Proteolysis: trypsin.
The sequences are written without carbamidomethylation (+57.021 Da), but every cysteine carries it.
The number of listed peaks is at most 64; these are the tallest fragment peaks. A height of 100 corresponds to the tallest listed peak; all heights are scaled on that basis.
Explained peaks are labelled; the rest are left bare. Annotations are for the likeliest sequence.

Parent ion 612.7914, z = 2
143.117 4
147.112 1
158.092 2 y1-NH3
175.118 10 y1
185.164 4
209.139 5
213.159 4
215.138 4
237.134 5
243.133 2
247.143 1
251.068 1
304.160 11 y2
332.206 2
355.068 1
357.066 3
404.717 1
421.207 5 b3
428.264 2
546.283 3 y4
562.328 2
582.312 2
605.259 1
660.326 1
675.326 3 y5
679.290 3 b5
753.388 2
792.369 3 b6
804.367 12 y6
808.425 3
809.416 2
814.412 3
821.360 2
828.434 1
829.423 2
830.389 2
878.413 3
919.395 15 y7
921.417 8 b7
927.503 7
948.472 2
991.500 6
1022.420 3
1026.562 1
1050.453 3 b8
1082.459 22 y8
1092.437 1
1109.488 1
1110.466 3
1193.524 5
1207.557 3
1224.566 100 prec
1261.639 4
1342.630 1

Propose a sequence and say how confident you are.
K[+14.0157]YDEELEER
Confidence: 90%